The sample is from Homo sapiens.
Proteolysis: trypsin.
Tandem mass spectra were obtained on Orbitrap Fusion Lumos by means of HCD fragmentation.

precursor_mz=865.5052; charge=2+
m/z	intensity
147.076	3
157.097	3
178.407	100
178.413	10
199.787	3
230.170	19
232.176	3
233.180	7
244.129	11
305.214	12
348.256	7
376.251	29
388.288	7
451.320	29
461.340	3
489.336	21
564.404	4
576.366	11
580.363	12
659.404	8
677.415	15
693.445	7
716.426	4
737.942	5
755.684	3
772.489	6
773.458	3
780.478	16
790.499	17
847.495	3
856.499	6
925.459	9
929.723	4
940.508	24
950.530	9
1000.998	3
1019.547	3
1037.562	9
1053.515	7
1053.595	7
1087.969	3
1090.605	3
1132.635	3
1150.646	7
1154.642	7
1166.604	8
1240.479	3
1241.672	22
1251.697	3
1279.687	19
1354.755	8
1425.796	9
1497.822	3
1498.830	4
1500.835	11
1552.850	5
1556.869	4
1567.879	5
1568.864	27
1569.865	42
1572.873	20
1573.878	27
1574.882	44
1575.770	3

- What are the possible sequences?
  1) [TMTpro]-AISTIC[Carbamidomethyl]SLEK[TMTpro] 99%

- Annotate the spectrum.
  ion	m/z
y1	451.320
b1	376.251
y5	940.508
y8	1241.672
b2	489.336
b9	1279.687
b5	790.499
y4	780.478
b4	677.415
y2	580.363
cleaved tag	305.214
b3	576.366
b6	950.530
b7	1037.562
b4-H2O	659.404
y9	1354.755
b8	1150.646
y6	1053.595
y7	1154.642
y3	693.445
a1	348.256
precursor-H2O++	856.499
b5-H2O	772.489
b8-H2O	1132.635
a9	1251.697
a2	461.340
b7-H2O	1019.547

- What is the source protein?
  Anaphase-promoting complex subunit 7 (ANAPC7, Q9UJX3), residues 220 to 229.

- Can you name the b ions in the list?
  b1, b2, b3, b4, b5, b6, b7, b8 and b9.